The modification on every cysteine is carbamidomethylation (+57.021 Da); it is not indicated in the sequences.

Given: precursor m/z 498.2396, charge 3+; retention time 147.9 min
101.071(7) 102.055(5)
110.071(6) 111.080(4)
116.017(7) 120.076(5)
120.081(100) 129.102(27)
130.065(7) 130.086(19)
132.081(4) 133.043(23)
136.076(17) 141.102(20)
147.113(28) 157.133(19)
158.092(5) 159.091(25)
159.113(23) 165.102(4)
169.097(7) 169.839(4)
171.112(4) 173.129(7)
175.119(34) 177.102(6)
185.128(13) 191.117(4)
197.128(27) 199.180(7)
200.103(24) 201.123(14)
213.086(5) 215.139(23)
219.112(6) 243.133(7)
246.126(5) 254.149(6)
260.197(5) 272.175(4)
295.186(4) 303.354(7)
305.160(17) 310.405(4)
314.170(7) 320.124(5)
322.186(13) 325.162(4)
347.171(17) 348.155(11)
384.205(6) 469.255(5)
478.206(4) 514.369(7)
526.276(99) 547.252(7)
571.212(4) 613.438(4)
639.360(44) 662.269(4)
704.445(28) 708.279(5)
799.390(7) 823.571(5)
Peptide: AQFAEFCIGFFR (99%)
Modifications: only the fixed ones; Mass error: +0.0 ppm; Share of listed intensity explained: 49%; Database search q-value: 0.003; Residues the ladder does not order: A1-Q2, A4-E5
Assignments:
120.081	imm. F
526.276	y4
639.360	y5
175.119	y1
200.103	b2
133.043	imm. C(cam)
347.171	b3
305.160	y2-NH3
322.186	y2
348.155	FAE internal
547.252	b5
101.071	imm. Q
799.390	y6
219.112	FA internal
469.255	y3
102.055	imm. E
158.092	y1-NH3
171.112	IG internal
191.117	FA-CO internal

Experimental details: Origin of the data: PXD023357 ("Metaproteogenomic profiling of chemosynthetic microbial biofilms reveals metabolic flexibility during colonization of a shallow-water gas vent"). Experimental condition: organism: microbial mat metagenome (Epsilon- and Gammaproteobacteria); material: filamentous microbial biofilm; setting: shallow-water marine gas vent, about 3 m depth; extract: total protein, Laemmli buffer and urea, in-gel trypsin digest; method: label-free nanoLC-MS/MS, C18, Q Exactive HF, data-dependent acquisition. Cleaved with trypsin.